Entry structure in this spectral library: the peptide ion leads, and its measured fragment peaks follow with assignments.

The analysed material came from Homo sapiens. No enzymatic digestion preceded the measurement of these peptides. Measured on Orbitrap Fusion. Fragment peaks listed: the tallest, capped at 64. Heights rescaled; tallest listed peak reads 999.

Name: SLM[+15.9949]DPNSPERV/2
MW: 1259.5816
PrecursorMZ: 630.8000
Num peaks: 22
110.071 12
129.102 14
173.128 46 a2
173.487 17
175.086 10
201.122 20 b2
263.069 26
463.184 14 b4
500.280 43 y4
530.739 23 y9²⁺
587.314 17 y5
598.797 15 p-CH4SO²⁺
602.338 25
628.211 13
641.524 11
690.406 17
699.340 39
798.406 236 y7
913.432 72 y8
996.470 13 y9-CH4SO
1060.466 30 y9
1260.583 999 p
Confidence: secure

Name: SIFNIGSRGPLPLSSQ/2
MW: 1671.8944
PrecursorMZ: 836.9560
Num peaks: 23
120.080 17 imm. F
147.076 24 y1
173.128 28 a2
173.484 15
183.149 11
201.123 12 b2
234.108 15 y2
262.118 13
462.235 13 b4
531.278 79 y5
575.321 10 b5
875.472 24 b8
1098.590 105 y11
1114.636 65 a11
1142.632 138 b11
1211.673 24 y12
1325.731 16
1352.770 39 b13
1439.797 12 b14
1472.788 25 y14
1572.653 13
1654.890 27
1672.902 999 p
Confidence: secure